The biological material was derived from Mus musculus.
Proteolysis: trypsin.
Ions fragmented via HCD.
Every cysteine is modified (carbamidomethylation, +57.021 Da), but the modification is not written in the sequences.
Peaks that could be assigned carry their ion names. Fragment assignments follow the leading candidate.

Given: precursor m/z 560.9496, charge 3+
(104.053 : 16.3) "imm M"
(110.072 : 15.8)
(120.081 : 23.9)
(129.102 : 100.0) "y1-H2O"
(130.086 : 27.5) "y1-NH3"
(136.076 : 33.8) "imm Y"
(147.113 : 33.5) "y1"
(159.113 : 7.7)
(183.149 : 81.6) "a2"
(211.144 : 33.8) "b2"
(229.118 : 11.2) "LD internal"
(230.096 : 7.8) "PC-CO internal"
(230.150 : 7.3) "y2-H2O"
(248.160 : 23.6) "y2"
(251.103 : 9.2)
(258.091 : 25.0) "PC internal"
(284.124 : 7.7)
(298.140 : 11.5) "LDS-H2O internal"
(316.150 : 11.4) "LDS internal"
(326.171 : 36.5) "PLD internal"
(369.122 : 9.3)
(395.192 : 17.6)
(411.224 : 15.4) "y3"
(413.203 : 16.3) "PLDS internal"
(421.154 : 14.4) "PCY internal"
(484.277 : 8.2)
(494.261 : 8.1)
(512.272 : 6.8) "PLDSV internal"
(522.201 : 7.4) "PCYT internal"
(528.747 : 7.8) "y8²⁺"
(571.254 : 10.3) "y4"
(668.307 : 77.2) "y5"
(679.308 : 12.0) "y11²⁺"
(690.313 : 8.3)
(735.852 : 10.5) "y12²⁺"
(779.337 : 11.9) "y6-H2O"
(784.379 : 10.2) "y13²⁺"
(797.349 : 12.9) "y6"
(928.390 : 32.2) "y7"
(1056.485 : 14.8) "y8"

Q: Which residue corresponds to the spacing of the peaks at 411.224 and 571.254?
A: Observed 160.030, residue mass 160.031, matched to cysteine (C) with carbamidomethylation.

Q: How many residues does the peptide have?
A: Length: 14 residues.

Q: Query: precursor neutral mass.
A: M = (m/z − 1.00728) × 3 = 1679.827 Da.

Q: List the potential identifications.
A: LPLDSVKMEPCYTK (confidence 0.99)

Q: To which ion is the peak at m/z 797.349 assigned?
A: It is y6 at m/z 797.349: the last 6 residues (EPCYTK), charge 1+.

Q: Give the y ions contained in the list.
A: y1, y2, y3, y4, y5, y6, y7, y8, y11, y12 and y13.

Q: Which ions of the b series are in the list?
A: b2.

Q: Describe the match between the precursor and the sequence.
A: The computed m/z is 560.9494; the error is therefore +0.4 ppm.